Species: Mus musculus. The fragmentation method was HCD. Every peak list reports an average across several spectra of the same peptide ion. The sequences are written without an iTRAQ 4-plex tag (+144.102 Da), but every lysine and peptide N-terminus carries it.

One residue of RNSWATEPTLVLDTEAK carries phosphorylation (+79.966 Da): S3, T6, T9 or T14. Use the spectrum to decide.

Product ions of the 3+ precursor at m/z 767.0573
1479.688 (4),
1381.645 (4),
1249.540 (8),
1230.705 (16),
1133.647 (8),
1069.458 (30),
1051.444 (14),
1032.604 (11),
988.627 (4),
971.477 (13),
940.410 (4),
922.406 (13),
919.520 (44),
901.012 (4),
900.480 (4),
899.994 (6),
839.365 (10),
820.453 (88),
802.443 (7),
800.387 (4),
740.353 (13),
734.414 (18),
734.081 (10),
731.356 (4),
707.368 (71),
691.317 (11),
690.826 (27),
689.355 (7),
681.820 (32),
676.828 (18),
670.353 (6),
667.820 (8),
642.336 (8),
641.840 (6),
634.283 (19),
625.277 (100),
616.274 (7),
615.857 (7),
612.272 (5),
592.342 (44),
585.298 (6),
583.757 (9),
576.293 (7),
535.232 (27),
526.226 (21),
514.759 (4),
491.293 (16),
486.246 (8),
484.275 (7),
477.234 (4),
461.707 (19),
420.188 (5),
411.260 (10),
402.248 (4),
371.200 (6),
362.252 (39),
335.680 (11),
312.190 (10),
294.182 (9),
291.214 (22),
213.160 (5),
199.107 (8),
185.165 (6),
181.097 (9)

Putting the modification on S3 matches b5^2+ at 420.188 and b5 at 839.365; putting it on T6 does not. Placement on S3 fits b7^2+ at 535.232, b7 at 1069.458 and y10 at 1230.705; placement on T9 does not. There is a fit between y5 at 707.368, y6 at 820.453 and y7 at 919.520 and S3, and none between y5 at 707.368, y6 at 820.453 and y7 at 919.520 and T14. The modification is on S3: RNS(+79.97)WATEPTLVLDTEAK.

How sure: 99%
Matched peaks: y1 (291.214), y2 (362.252), y3 (491.293), y4 (592.342), y5 (707.368), y6 (820.453), y7 (919.520), y8 (1032.604), y9 (1133.647), y10 (1230.705), y10^2+ (615.857), b5 (839.365), b5^2+ (420.188), b6 (940.410), b7 (1069.458), b7^2+ (535.232), b8^2+ (583.757), b9^2+ (634.283), b10^2+ (690.826), b11^2+ (740.353), y5-H2O (689.355), y6-H2O (802.443), b3-H3PO4 (484.275), b4-H3PO4 (670.353), b4-H3PO4^2+ (335.680), b5-H3PO4^2+ (371.200), b6-H2O (922.406), b6-H2O^2+ (461.707), b7-H3PO4 (971.477), b7-H2O (1051.444), b7-H3PO4^2+ (486.246), b7-H2O^2+ (526.226), b9-H2O (1249.540), b9-H3PO4^2+ (585.298), b9-H2O^2+ (625.277), b10-H3PO4^2+ (641.840), b10-H2O^2+ (681.820), b11-H2O^2+ (731.356), internal PT-H2O (181.097), internal LV-CO (185.165), internal PT (199.107), internal LV (213.160), internal PTL-H2O (294.182), internal PTL (312.190), internal PTLV (411.260), b10-H3PO4^2+ isotope (642.336), b10^2+ isotope (691.317)